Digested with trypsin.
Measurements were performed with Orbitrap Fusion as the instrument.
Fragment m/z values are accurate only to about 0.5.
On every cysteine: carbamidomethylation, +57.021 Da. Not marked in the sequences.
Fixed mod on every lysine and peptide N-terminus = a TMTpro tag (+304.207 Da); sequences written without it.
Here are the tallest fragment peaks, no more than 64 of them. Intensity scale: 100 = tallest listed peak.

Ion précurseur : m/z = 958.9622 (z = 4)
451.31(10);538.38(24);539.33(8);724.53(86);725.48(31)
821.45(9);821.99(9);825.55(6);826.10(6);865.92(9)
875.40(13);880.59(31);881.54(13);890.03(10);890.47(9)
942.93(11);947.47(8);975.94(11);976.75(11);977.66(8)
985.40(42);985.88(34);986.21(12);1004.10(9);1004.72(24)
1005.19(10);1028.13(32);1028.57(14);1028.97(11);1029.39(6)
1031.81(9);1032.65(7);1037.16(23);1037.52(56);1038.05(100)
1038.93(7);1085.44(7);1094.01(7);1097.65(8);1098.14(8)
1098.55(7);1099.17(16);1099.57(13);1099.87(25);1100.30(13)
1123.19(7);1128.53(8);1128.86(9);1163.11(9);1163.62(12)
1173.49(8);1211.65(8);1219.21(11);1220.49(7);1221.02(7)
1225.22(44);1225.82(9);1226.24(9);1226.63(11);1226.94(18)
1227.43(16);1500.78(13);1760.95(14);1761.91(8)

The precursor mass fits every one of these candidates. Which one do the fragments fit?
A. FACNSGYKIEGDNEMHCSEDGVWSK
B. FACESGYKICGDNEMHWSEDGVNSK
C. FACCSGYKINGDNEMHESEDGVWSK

A, peptide FACNSGYKIEGDNEMHCSEDGVWSK.

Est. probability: 0.99
Explained peaks: y1 at 451.31 | y2 at 538.38 | y2 isotope at 539.33 | y3 at 724.53 | y3 isotope at 725.48 | b16+++ at 821.45 | b9++ at 825.55 | y5 at 880.59 | y5 isotope at 881.54 | b10++ at 890.03 | b12++ at 975.94 | b20+++ at 985.40 | y15++ at 1028.13 | b22+++ at 1037.52 | b14++ at 1097.65 | b23+++ at 1099.57 | b15++ at 1163.11 | y8 at 1211.65 | b10-H2O at 1760.95